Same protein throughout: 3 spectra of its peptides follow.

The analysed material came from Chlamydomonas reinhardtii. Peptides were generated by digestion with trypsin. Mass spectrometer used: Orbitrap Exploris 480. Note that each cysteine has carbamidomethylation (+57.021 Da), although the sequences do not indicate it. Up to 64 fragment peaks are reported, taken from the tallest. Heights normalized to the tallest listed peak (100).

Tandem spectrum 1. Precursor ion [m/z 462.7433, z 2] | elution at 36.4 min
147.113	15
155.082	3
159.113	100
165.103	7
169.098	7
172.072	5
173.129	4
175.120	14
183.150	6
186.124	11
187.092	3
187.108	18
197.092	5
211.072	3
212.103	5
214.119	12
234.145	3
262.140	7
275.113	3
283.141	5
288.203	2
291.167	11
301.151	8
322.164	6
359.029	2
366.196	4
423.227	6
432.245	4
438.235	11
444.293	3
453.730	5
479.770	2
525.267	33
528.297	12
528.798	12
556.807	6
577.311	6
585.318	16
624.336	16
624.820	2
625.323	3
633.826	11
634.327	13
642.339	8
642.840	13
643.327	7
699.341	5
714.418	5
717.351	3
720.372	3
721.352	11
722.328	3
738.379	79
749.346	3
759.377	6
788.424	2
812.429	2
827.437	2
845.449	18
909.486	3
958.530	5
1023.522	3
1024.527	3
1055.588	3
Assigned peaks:
| m/z | ion |
|---|---|
| 147.113 | y1 +K |
| 234.145 | y2 +S |
| 291.167 | y3 +G |
| 438.235 | y4 +F |
| 525.267 | y5 +S |
| 624.336 | y6 +V |
| 738.379 | y7 +N |
| 187.108 | b2 +SV |
| 301.151 | b3 +N |
| 634.327 | b6 +VSF |
| 720.372 | y7-H2O |
| 721.352 | y7-NH3 |
| 169.098 | b2-H2O |
| 283.141 | b3-H2O |
| 159.113 | a2 |
| 186.124 | internal-VN-CO |
| 214.119 | internal-VN |
Possible identities:
* SVNVSFGSK [confident, 99%]

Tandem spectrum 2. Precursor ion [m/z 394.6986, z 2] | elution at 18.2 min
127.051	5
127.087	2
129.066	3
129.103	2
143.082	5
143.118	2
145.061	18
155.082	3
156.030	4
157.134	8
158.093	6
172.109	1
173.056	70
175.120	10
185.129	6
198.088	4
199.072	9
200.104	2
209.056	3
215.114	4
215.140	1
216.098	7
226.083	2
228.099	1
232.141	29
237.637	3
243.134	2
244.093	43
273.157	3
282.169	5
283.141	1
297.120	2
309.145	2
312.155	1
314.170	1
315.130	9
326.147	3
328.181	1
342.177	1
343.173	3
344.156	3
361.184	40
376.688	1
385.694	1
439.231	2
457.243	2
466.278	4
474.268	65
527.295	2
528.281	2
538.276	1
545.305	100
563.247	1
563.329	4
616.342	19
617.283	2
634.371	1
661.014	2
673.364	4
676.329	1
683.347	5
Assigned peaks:
| m/z | ion |
|---|---|
| 175.120 | y1 +R |
| 232.141 | y2 +G |
| 361.184 | y3 +E |
| 474.268 | y4 +L |
| 237.637 | y4 2+ |
| 545.305 | y5 +A |
| 273.157 | y5 2+ |
| 616.342 | y6 +A |
| 673.364 | y7 +G |
| 173.056 | b2 +DG |
| 244.093 | b3 +A |
| 315.130 | b4 +A |
| 158.093 | y1-NH3 |
| 215.114 | y2-NH3 |
| 343.173 | y3-H2O |
| 344.156 | y3-NH3 |
| 457.243 | y4-NH3 |
| 527.295 | y5-H2O |
| 528.281 | y5-NH3 |
| 328.181 | y7-H2O 2+ |
| 226.083 | b3-H2O |
| 297.120 | b4-H2O |
| 145.061 | a2 |
| 216.098 | a3 |
| 385.694 | parent-H2O 2+ |
| 129.066 | internal-GA |
| 143.082 | internal-AA |
| 157.134 | internal-AL-CO |
| 185.129 | internal-AL |
| 200.104 | internal-GAA |
| 215.140 | internal-LE-CO |
| 243.134 | internal-LE |
| 314.170 | internal-ALE |
Possible identities:
* DGAALEGR [confident, 99%]

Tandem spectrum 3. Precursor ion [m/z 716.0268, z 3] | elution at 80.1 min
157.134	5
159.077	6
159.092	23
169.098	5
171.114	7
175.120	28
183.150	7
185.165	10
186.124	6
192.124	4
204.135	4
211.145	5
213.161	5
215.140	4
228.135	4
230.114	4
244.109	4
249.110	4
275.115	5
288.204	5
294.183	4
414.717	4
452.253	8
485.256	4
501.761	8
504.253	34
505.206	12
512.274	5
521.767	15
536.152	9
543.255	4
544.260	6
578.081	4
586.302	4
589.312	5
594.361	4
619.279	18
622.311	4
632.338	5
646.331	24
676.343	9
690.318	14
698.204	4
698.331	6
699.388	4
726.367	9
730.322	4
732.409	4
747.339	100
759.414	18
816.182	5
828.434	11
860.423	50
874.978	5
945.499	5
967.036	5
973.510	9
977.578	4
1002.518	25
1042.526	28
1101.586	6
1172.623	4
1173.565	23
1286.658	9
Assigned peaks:
| m/z | ion |
|---|---|
| 175.120 | y1 +R |
| 504.253 | y5 |
| 619.279 | y6 +D |
| 690.318 | y7 +A |
| 747.339 | y8 +G |
| 860.423 | y9 +I |
| 973.510 | y10 +I |
| 485.256 | b5 |
| 586.302 | b6 +T |
| 699.388 | b7 +L |
| 828.434 | b8 +E |
| 414.717 | b8 2+ |
| 1042.526 | b10 +VD |
| 521.767 | b10 2+ |
| 1173.565 | b11 +M |
| 1286.658 | b12 +I |
| 544.260 | y11-NH3 2+ |
| 169.098 | internal-PA |
| 171.114 | internal-IG |
| 186.124 | internal-GK |
| 215.140 | internal-TL |
| 512.274 | internal-PATLE |
Possible identities:
* MGKPATLEVDMIIGADGANSR [confident, 99%]

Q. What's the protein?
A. Geranylgeranyl diphosphate reductase, chloroplastic (CHLRE_01g050950v5, A8HNE8).

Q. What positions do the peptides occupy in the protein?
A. DGAALEGR (71-78), MGKPATLEVDMIIGADGANSR (219-239), SVNVSFGSK (487-495).

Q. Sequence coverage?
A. 38 of the 504 residues, or 8%.